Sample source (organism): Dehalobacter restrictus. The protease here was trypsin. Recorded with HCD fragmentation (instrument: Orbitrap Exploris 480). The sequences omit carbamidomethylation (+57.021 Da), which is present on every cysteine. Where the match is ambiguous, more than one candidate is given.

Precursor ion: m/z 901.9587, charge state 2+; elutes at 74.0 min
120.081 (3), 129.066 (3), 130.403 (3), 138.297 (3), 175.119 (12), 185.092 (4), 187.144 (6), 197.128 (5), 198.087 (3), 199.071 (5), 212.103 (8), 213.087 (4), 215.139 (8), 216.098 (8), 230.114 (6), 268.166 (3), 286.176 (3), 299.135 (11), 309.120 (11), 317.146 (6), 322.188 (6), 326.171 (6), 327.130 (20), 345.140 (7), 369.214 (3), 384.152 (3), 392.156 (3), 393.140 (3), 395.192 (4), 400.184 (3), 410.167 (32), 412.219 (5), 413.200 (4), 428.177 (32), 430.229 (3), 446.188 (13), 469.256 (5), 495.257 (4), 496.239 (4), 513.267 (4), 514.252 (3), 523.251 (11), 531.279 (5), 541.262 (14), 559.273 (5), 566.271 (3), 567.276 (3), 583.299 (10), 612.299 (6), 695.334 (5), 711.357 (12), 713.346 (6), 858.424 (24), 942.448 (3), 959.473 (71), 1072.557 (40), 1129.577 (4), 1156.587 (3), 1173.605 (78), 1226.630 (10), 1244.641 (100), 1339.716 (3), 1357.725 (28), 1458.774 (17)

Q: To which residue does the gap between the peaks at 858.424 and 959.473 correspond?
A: Delta = 101.049; match: threonine (T) (residue mass 101.048).

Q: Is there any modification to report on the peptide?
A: None.

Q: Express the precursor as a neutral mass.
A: It is 1801.903 Da, since (m/z − 1.00728) × 2 gives that value.

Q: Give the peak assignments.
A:
175.119 y1 +R
322.188 y2 +F
469.256 y3 +F
583.299 y4 +N
711.357 y5 +Q
858.424 y6 +F
959.473 y7 +T
1072.557 y8 +I
1173.605 y9 +T
1244.641 y10 +A
1357.725 y11 +L
1458.774 y12 +T
345.140 b3 +ESQ
446.188 b4 +T
559.273 b5 +L
566.271 y4-NH3
942.448 y7-NH3
1156.587 y9-NH3
1226.630 y10-H2O
1339.716 y11-H2O
199.071 b2-H2O
327.130 b3-H2O
428.177 b4-H2O
541.262 b5-H2O
612.299 b6-H2O
713.346 b7-H2O
317.146 a3
531.279 a5
187.144 internal TL-CO
197.128 internal TL-H2O
198.087 internal SQ-H2O
212.103 internal QT-H2O
215.139 internal TL
216.098 internal SQ
230.114 internal QT
268.166 internal TLA-H2O
286.176 internal TLA
430.229 internal SQTL
120.081 immonium F

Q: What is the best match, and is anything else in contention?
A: ESQTLATITFQNFFR
How sure: 0.99